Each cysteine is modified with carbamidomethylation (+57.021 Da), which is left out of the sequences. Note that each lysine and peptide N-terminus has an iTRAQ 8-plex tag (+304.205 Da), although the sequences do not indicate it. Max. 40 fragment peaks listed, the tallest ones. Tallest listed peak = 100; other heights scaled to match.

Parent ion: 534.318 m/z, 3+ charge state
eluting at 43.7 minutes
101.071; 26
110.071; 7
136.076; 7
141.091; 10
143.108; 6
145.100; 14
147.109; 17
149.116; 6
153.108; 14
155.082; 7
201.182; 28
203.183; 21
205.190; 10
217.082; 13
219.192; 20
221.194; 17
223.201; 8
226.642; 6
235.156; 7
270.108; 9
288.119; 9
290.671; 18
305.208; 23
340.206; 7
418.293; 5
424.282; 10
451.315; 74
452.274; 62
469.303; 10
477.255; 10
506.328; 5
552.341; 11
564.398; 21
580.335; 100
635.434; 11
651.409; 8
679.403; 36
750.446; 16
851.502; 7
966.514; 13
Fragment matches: imm Q = 101.07; internal TD = 217.08; internal ATD-H2O = 270.11; internal ATD = 288.12; intact tag = 305.21; a1 = 424.28; y1 = 451.32; b1 = 452.27; a2 = 552.34; y2 = 564.40; b2 = 580.34; y3 = 635.43; a3 = 651.41; b3 = 679.40; b4 = 750.45; b6 = 966.51
Interpretation: FQVATDALK, very high
PTMs: only the fixed ones
Calculated monoisotopic mass: 1599.9446 Da
Intensity explained: 62%
Bonds covered: 7 of 8
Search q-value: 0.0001

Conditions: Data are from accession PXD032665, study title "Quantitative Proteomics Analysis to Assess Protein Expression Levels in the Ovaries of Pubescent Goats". Source organism: Capra hircus. Proteolysis: trypsin. MS instrument: Q Exactive HF.